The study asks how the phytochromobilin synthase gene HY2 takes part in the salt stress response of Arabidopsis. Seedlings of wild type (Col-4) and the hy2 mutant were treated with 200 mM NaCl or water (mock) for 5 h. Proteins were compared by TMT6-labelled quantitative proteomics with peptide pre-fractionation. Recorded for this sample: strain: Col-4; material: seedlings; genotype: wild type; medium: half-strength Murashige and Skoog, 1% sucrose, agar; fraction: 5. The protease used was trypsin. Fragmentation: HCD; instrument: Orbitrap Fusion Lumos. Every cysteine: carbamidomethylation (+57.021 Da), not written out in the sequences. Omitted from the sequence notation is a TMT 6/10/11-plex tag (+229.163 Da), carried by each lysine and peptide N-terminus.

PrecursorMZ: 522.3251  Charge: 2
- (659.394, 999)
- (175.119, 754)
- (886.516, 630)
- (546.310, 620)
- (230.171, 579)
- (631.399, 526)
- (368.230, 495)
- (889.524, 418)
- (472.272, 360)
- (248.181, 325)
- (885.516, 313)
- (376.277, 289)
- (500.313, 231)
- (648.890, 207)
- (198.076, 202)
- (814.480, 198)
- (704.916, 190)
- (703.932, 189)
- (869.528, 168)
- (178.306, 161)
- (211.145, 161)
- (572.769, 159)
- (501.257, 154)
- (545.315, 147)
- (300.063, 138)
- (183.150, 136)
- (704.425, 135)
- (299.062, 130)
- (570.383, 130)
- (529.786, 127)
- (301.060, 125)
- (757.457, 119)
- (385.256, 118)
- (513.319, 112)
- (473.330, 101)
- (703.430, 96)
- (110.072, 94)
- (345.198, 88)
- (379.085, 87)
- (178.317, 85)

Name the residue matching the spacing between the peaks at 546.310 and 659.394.
The residue matching the gap of 113.084 is leucine or isoleucine (L/I), residue mass 113.084.

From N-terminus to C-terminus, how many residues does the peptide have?
Residue count: 8.

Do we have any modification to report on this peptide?
No, none.

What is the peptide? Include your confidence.
GTTGIPIR 0.98

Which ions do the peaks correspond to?
175.119: y1; 230.171: whole tag; 368.230: y3-NH3; 385.256: y3; 513.319: p-H2O 2+; 546.310: b4; 631.399: a5; 659.394: b5; 757.457: y7; 869.528: b7

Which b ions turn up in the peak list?
b4, b5 and b7.

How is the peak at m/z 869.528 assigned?
m/z 869.528 = b7; the first 7 residues (GTTGIPI), charge 1+.